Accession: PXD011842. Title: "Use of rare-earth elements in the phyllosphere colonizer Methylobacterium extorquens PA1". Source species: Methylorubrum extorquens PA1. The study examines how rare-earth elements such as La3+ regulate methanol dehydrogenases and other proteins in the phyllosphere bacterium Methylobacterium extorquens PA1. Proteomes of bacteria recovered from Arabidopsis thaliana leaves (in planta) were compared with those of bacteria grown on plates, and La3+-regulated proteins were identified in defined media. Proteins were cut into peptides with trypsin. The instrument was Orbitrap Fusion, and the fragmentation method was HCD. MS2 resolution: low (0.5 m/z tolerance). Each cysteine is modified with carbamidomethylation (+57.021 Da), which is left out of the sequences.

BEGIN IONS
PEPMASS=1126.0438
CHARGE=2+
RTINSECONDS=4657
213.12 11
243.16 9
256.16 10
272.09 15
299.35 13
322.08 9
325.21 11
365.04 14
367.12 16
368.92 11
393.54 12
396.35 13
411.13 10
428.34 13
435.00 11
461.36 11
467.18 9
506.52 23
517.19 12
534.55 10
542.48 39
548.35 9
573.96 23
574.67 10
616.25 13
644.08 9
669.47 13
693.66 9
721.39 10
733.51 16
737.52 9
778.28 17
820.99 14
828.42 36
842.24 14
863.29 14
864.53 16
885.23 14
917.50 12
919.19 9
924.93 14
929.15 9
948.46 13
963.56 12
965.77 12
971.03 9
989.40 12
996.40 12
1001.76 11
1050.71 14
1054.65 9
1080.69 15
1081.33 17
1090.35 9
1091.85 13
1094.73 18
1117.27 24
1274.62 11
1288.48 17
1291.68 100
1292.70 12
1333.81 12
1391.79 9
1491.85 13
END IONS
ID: AALASCWTVPADTEGSQIAFR, 99%
Modified residues: only the fixed ones
Formula: C98H151N27O32S
Error: -0.4 ppm
Matched peaks: 256.16 -> b3, 322.08 -> y2, 506.52 -> y4, 616.25 -> y5-H2O, 721.39 -> y6, 778.28 -> y7, 1117.27 -> precursor-H2O++, 1274.62 -> y12-NH3, 1291.68 -> y12, 1292.70 -> y12 M+1, 1491.85 -> y14